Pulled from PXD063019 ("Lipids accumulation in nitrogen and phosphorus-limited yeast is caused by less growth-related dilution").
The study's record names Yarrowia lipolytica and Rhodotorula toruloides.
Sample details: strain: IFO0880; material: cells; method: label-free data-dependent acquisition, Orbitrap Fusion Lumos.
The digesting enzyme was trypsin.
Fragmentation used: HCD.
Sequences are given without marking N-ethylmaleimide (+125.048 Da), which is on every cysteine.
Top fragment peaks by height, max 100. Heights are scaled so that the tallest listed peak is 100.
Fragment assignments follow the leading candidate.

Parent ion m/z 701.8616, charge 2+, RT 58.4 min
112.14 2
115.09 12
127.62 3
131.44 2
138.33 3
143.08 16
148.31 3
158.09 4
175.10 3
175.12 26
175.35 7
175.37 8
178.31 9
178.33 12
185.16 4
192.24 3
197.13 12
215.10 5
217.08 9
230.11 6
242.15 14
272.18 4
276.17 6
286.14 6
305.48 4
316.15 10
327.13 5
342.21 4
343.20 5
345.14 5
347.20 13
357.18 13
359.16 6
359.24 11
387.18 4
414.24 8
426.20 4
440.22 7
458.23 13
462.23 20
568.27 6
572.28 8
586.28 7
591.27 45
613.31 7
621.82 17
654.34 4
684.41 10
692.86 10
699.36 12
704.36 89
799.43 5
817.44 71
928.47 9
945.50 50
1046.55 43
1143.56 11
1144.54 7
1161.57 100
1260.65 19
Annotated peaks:
175.12 y1 +R
276.17 y2 +T
347.20 y3 +A
462.23 y4 +D
591.27 y5 +E
704.36 y6 +L
817.44 y7 +L
945.50 y8 +Q
1046.55 y9 +T
1161.57 y10 +D
1260.65 y11 +V
143.08 b2 +AA
242.15 b3 +V
357.18 b4 +D
458.23 b5 +T
586.28 b6 +Q
699.36 b7 +L
158.09 y1-NH3
799.43 y7-H2O
928.47 y8-NH3
1143.56 y10-H2O
1144.54 y10-NH3
572.28 y10-H2O++
621.82 y11-H2O++
440.22 b5-H2O
568.27 b6-H2O
115.09 a2
692.86 precursor-H2O++
215.10 int VD
217.08 int DT
230.11 int TQ
286.14 int AVD
316.15 int VDT
387.18 int AVDT
Possible identities:
  AAVDTQLLEDATR, 99%
Modified residues: none
Elemental formula: C58H99N17O23
Calculated mass: 1401.7100 Da
Backbone bonds with an ion: 11 of 12
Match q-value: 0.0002